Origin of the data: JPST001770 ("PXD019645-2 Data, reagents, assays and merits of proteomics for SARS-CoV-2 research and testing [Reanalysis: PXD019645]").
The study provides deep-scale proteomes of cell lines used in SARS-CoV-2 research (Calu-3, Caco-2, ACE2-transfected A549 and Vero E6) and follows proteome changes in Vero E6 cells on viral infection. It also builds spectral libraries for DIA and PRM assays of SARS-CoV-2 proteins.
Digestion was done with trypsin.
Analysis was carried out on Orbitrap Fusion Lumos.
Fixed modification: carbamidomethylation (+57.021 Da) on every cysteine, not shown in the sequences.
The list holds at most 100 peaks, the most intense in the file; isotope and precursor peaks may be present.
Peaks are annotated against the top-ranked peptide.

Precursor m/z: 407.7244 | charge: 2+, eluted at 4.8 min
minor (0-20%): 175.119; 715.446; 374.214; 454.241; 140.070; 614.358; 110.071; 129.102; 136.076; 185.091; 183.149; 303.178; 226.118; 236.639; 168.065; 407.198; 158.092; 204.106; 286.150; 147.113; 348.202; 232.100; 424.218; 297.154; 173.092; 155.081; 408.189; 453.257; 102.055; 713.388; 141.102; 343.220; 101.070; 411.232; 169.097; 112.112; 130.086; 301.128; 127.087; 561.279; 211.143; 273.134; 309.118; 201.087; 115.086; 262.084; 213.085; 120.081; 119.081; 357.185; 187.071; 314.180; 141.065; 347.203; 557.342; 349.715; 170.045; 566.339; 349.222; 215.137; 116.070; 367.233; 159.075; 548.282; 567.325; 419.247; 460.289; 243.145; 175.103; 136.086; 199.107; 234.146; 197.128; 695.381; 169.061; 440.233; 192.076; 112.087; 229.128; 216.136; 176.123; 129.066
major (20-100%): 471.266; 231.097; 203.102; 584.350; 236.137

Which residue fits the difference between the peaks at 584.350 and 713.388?
The spacing comes out at 129.038. That corresponds to glutamate (E), residue mass 129.043.

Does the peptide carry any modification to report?
No.

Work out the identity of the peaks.
ion	m/z
y1 +R	175.119
y3 +GA	303.178
y4 +A	374.214
y5 +P	471.266
y5^2+	236.137
y6 +L	584.350
y7 +E	713.388
b2 +TE	231.097
y1-NH3	158.092
y2-NH3	229.128
y3-NH3	286.150
y4-NH3	357.185
y5-NH3	454.241
y6-NH3	567.325
y7-H2O	695.381
b2-H2O	213.085
a2	203.102
int. AG-CO	101.070
int. AG	129.066
int. PA-CO	141.102
int. PA	169.097
int. LP-CO	183.149
int. LP	211.143
int. PAG	226.118
int. PAGA	297.154
imm(E)	102.055
imm(R-NH3)	112.087
y1 iso1	176.123
a2 iso1	204.106
b2 iso1	232.100
y5^2+ iso1	236.639

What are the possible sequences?
1. TELPAGAR 98%

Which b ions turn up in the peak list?
b2.

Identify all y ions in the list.
y1, y3, y4, y5, y6 and y7.